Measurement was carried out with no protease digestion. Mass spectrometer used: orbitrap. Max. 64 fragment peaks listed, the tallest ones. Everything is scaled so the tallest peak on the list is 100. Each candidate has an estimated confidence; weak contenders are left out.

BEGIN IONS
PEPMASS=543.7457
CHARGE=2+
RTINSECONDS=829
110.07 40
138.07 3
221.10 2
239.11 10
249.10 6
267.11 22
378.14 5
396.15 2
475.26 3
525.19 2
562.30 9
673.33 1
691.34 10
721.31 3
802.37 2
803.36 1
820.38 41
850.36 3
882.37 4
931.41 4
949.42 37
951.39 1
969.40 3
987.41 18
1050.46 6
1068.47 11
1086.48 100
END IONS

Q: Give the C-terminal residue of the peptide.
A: It is valine (V).

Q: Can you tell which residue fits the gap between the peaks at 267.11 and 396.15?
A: The spacing comes out at 129.04. That corresponds to glutamate (E), residue mass 129.04.

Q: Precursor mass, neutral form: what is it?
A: Result 1085.477 Da; calc: (m/z − 1.00728) × 2.

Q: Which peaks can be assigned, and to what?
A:
475.26 → y5
562.30 → y6 +S
691.34 → y7 +E
820.38 → y8 +E
949.42 → y9 +E
267.11 → b2 +HE
396.15 → b3 +E
525.19 → b4 +E
882.37 → b8
969.40 → b9 +S
673.33 → y7-18
802.37 → y8-18
803.36 → y8-17
931.41 → y9-18
249.10 → b2-18
378.14 → b3-18
951.39 → b9-18
239.11 → a2
1086.48 → p
110.07 → imm. H

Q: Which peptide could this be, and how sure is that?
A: HEEESGGRSV
Conf.: near certain, 99%

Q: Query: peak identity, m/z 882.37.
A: The peak at m/z 882.37 is the ion b8, which here means the first 8 residues (HEEESGGR), charge 1+.

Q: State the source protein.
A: Nucleoprotein TPR (TPR, P12270), residues 2202 to 2211.

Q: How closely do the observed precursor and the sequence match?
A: The error is +2.8 ppm relative to the theoretical m/z of 543.7442.